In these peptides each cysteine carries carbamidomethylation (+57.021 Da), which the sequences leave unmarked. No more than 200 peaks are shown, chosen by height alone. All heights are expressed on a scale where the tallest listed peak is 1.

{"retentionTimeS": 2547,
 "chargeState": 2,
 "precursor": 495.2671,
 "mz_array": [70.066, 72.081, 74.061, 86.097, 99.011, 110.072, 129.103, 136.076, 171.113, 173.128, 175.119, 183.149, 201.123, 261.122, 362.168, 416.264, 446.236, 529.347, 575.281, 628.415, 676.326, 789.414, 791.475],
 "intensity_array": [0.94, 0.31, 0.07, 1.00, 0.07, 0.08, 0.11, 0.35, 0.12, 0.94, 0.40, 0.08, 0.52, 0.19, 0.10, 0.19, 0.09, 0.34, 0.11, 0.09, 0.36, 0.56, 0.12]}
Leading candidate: SILTEVGDR
Reliability: 0.99
Not ruled out: nothing close
Modifications: none
Formula: C41H72N12O16
Theoretical neutral mass: 988.5189 Da
Cleavages seen: 5 of 8
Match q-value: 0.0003
Residues whose order the peaks leave open: S1-I2, V6-D8
Assignments: y1 175.12, y4 446.24, y5 575.28, y6 676.33, y7 789.41, b2 201.12, a2 173.13, Imm-V 72.08, Imm-T 74.06, Imm-L/I 86.10

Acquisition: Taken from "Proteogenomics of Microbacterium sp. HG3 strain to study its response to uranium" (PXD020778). The biological material was derived from Microbacterium sp. Experimental condition: strain: HG3. The digest was prepared with trypsin. The mass spectrometer was Q Exactive HF.